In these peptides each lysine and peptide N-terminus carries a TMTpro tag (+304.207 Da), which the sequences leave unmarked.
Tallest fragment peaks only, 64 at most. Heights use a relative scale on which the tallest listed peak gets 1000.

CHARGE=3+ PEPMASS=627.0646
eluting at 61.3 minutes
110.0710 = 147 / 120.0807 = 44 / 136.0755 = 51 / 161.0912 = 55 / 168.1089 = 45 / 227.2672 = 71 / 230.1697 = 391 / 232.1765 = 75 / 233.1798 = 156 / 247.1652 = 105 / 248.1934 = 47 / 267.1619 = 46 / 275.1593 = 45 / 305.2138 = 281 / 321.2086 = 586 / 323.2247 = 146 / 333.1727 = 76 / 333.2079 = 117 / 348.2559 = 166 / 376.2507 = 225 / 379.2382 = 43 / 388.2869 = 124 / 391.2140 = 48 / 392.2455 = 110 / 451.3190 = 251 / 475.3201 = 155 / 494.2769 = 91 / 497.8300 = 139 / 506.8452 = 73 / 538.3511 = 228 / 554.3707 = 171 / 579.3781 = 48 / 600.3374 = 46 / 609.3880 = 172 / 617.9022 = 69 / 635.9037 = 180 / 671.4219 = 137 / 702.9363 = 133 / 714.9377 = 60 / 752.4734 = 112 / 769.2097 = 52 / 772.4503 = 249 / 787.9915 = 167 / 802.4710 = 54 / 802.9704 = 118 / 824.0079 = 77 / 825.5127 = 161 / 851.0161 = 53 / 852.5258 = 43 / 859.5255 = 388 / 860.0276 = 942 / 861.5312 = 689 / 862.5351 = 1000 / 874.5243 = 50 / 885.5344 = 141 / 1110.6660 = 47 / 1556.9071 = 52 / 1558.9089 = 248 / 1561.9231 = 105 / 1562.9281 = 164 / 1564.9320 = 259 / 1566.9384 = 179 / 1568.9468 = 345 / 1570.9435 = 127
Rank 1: AVSKLYASK - 99%
Mods: only the fixed ones | Elemental formula: C68[13C]21H150N14[15N]6O22 | Theoretical neutral mass: 1878.1760 Da | Mass error: -2.2 ppm | Intensity explained: 26% | Cleavages seen: 7 of 8 | Taxon: Homo sapiens | Observed mass: 1878.172 Da
Marked peaks:
136.0755 → Imm-Y
305.2138 → cleaved tag
348.2559 → a1
376.2507 → b1
451.3190 → y1
475.3201 → b2
497.8300 → b4^2
538.3511 → y2
554.3707 → b5^2
609.3880 → y3
635.9037 → b6^2
671.4219 → b7^2
702.9363 → y7^2
714.9377 → b8^2
752.4734 → y8^2
772.4503 → y4
885.5344 → y5

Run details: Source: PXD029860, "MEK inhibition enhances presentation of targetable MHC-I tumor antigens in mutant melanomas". The biological source of the sample is Homo sapiens. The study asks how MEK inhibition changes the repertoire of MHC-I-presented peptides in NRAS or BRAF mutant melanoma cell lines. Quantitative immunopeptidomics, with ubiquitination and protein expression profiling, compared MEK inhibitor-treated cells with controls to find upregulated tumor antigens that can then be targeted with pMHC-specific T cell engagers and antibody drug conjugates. Sample details: strain: SK-MEL-28; material: melanoma cells. The peptides result from digestion with trypsin. Peptides were fragmented with HCD and the spectra were recorded on Orbitrap Exploris 480.